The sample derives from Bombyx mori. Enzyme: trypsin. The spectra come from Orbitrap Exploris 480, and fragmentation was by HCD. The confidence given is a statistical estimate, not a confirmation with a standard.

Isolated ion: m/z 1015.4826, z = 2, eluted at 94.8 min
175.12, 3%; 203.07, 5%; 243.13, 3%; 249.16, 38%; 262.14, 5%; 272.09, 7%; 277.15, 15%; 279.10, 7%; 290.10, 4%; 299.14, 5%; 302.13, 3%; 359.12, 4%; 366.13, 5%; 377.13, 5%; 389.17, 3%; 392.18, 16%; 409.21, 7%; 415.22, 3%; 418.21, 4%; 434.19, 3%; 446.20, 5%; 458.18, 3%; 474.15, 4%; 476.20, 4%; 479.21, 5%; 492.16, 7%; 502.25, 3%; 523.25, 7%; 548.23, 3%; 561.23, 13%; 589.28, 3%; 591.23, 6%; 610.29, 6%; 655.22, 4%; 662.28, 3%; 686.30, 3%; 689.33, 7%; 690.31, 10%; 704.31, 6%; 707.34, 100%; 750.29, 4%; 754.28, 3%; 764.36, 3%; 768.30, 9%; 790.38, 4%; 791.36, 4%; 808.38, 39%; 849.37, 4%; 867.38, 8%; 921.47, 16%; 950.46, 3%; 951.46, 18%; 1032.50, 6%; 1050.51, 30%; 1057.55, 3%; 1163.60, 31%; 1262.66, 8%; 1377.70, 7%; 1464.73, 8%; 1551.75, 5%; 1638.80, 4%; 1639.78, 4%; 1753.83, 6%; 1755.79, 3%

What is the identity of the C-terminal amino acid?
K, lysine.

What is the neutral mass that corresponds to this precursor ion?
From (m/z − 1.00728) × 2 we get 2028.951 Da.

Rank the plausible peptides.
LYDSSSDVIELTPSNFDK (confidence 99%)

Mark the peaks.
* 203.07 = int DS
* 243.13 = int IE
* 249.16 = a2
* 262.14 = y2
* 272.09 = int DSS-H2O
* 277.15 = b2
* 279.10 = int YD
* 290.10 = int DSS
* 299.14 = int PSN
* 302.13 = int SDV
* 366.13 = int YDS
* 377.13 = int DSSS
* 389.17 = int SSDV
* 392.18 = b3
* 409.21 = y3
* 415.22 = int SDVI
* 446.20 = int PSNF
* 479.21 = b4
* 523.25 = y4
* 548.23 = b5-H2O
* 561.23 = int PSNFD
* 610.29 = y5
* 689.33 = y6-H2O
* 690.31 = y6-NH3
* 707.34 = y6
* 750.29 = b7-H2O
* 768.30 = b7
* 790.38 = y7-H2O
* 791.36 = y7-NH3
* 808.38 = y7
* 849.37 = b8-H2O
* 867.38 = b8
* 921.47 = y8
* 1032.50 = y9-H2O
* 1050.51 = y9
* 1163.60 = y10
* 1262.66 = y11
* 1377.70 = y12
* 1464.73 = y13
* 1551.75 = y14
* 1638.80 = y15
* 1753.83 = y16

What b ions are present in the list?
b2, b3, b4, b7 and b8.